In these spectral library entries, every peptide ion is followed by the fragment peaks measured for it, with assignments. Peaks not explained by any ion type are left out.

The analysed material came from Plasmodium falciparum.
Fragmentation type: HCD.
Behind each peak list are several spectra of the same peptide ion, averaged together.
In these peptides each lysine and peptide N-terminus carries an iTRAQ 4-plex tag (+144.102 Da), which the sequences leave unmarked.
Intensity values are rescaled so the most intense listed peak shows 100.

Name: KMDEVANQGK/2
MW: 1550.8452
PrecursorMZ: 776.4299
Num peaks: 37
145.109 24 intact tag
291.216 42 y1
348.238 83 y2
389.314 4 a1
417.307 19 b1
446.249 5 b5++
458.287 9 y3-H2O
459.270 22 y3-NH3
476.297 25 y3
481.767 5 b6++
520.353 7 a2
538.788 6 b7++
548.349 11 b2
573.314 8 y4-NH3
590.341 40 y4
644.352 7 y5-NH3
661.377 62 y5
663.376 100 b3
760.448 28 y6
764.425 12 a4
767.425 37 parent-H2O++
767.921 78 parent-NH3++
792.420 53 b4
863.493 11 a5
871.481 10 y7-H2O
872.468 10 y7-NH3
889.490 49 y7
891.489 38 b5
962.525 23 b6
987.493 5 y8-NH3
1004.517 22 y8
1076.569 25 b7
1117.547 4 y9-H2O
1118.535 8 y9-NH3
1135.558 36 y9
1204.627 15 b8
1261.649 6 b9
Conf.: 0.99

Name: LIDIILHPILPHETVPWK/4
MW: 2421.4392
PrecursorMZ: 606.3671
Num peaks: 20
110.072 7 H immonium
145.109 8 intact tag
291.215 52 y1
364.162 3 int. PHE
477.295 30 y2
481.812 9 b7++
507.321 4 b12+++
550.336 8 b13+++
558.341 3 int. PILPH
574.347 100 y3
584.018 8 b14+++
586.880 12 b9++
643.423 22 b10++
673.418 6 y4
687.384 4 int. PILPHE
712.474 27 b5
730.923 3 y11++
774.467 4 y5
825.558 18 b6
962.614 3 b7
Conf.: 0.99

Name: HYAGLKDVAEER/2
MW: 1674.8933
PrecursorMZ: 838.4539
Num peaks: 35
110.071 3 H immonium
145.109 8 intact tag
158.092 4 y1-NH3
175.119 14 y1
282.168 3 b1
286.151 4 y2-H2O
287.135 5 y2-NH3
304.162 25 y2
388.231 2 int. KD
433.204 3 y3
445.231 6 b2
504.242 11 y4
516.268 7 b3
537.303 5 b7++
558.337 7 int. GLKD
573.290 14 b4
580.822 6 y9++
586.836 4 b8++
603.310 100 y5
616.342 11 y10++
622.353 4 b9++
658.382 3 a5
686.375 7 b5
689.356 2 y11-NH3++
697.873 25 y11++
701.313 3 y6-NH3
718.336 15 y6
829.446 5 parent-H2O++
829.946 8 parent-NH3++
958.578 5 b6
990.535 6 y7
1073.595 8 b7
1160.639 5 y9
1231.679 4 y10
1394.740 4 y11
Conf.: 0.99